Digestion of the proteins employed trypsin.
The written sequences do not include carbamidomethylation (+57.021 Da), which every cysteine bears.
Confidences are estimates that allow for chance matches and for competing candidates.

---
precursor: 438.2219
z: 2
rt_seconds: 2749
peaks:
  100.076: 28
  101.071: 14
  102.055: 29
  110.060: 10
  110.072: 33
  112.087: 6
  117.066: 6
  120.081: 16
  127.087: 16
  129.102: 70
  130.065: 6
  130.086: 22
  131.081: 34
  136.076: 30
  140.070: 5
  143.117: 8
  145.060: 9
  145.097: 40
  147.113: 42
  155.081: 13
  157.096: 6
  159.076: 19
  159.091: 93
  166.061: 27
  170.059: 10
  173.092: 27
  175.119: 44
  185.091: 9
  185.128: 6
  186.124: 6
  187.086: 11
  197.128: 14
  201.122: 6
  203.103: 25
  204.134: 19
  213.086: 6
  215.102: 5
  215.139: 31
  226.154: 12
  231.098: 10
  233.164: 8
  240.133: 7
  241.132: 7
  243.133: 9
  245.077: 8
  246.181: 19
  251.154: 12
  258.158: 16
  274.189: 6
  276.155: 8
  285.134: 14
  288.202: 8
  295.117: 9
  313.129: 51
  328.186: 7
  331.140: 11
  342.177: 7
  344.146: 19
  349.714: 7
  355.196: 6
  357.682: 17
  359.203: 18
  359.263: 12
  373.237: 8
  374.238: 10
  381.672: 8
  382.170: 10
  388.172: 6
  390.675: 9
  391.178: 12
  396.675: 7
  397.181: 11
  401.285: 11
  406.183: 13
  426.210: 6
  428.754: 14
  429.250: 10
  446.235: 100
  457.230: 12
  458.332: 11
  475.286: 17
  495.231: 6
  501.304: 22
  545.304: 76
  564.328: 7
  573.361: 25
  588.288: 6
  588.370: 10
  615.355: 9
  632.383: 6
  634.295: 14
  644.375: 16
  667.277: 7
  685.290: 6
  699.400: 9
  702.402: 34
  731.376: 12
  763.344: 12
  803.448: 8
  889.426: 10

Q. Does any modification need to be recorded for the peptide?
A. No.

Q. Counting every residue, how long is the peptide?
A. Peptide length = 8 residues.

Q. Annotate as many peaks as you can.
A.
112.087	Imm-R-NH3
117.066	a(2)
145.060	b(2)
159.091	Imm-W
175.119	y(1)
313.129	b(3)-H2O
331.140	b(3)
342.177	y(3)-NH3
357.682	y(6)-NH3²⁺
359.203	y(3)
446.235	y(4)
545.304	y(5)
731.376	y(6)

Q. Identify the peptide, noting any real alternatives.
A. GSWVSPSR, confident, 98%